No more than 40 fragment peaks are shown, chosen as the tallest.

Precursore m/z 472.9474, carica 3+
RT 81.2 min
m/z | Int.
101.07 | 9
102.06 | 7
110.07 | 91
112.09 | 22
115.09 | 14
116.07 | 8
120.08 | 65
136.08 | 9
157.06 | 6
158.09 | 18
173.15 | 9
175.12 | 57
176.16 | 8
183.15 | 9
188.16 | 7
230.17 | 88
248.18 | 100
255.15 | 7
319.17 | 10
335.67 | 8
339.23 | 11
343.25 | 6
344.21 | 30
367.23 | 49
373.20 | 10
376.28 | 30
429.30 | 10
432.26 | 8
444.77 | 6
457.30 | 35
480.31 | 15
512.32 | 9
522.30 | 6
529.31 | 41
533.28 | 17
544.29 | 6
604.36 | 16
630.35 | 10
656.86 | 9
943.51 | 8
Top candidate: (tmt)-NIFQRPLGSR (very strong)
Modifications: a TMT 6/10/11-plex tag on the N-terminus
Error: +0.2 ppm
Intensity explained: 48%
Taxon: Mus musculus
Order not shown by the fragments: Q4-R5, G8-S9
Annotated peaks:
ion	m/z
immonium Q	101.07
immonium R-17	112.09
immonium F	120.08
y1-17	158.09
y1	175.12
tag ion	230.17
y3	319.17
b1	344.21
a2	429.30
y4	432.26
b5^2	444.77
b2	457.30
y5	529.31
b3	604.36
y8-17	943.51

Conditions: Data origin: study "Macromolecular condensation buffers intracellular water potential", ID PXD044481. Biological source: Mus musculus. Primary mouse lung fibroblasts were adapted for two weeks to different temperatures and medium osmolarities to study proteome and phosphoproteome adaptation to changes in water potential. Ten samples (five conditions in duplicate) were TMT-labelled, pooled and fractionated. Experimental condition: material: primary lung fibroblasts; tmt channels: control, hypoosmotic, hyperosmotic, low temperature, high temperature (duplicates) mixed in one run. Enzyme used for proteolysis: trypsin. How were the spectra acquired? On Q Exactive, using HCD.